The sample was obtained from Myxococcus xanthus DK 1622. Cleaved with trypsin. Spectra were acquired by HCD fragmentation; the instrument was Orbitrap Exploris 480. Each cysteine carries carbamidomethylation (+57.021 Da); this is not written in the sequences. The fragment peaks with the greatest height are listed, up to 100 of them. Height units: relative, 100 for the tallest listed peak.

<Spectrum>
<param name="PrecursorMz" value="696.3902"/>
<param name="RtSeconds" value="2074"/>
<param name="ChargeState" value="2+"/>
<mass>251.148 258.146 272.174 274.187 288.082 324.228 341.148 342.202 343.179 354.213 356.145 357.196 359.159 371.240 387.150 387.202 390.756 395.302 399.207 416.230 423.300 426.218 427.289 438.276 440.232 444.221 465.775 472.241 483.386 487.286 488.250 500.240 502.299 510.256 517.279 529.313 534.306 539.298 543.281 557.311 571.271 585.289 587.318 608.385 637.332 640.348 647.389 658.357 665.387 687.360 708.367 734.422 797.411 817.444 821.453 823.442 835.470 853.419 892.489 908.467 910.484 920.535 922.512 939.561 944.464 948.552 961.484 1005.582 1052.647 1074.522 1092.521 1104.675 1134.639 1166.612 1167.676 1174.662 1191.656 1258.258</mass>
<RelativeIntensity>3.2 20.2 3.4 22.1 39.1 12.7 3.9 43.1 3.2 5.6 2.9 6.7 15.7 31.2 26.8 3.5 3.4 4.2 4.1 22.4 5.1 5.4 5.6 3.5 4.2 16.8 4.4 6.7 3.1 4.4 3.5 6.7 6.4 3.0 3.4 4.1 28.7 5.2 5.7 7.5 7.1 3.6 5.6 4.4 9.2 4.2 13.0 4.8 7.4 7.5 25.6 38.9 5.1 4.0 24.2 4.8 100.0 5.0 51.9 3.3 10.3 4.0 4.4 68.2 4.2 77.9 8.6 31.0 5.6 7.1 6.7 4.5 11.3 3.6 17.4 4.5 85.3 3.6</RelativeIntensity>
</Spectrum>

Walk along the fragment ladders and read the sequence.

Given a precursor m/z of 696.3902 and a charge of 2+, the neutral mass equals 1390.766 Da.

y series, C-terminal end first, starting from the mass of water plus a proton (19.018):
y2 274.187: +255.169 = a gap that fits R + V (order open)
y3 371.240: +97.053 = P
y4 534.306: +163.066 = Y
y5 647.389: +113.083 = L/I
y6 734.422: +87.033 = S
y7 835.470: +101.048 = T
y8 948.552: +113.082 = L/I
y9 1134.639: +186.087 = W
y10 1191.656: +57.017 = G
From the last y ion to the intact peptide (MH+): 200.12 = a gap that fits L/I + S, or T + V (order open)

b ladder (N-terminus first), start = proton (1.007):
b ion 258.146: +257.139 = a gap that fits E + K, or R + T (order open)
b ion 444.221: +186.075 = W
b ion 557.311: +113.090 = L/I
b ion 658.357: +101.046 = T

Putting the steps together: {200.12}GWLTSLYP{255.169}. This is not a full sequence. Each L may be isoleucine.

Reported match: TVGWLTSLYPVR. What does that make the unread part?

Gap 200.12 -> TV (200.116)
Gap 255.169 -> VR (255.170)
Calculated mass 1390.761 Da; observed 1390.766 Da.

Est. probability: 99%
Labelled peaks: y7 835.470 | y10 1191.656 | y8 948.552 | y6 734.422 | y3 371.240 | y4 534.306 | a4 416.230 | y2 274.187 | b3 258.146 | b4 444.221 | y5 647.389 | y9 1134.639 | b5 557.311 | int. GWL 357.196 | y3-17 354.213 | b4-18 426.218 | b5-18 539.298 | b6 658.357 | y8-18^2+ 465.775 | b6-18 640.348 | a5 529.313 | int. WLTS 488.250 | y4-17 517.279 | int. VGW 343.179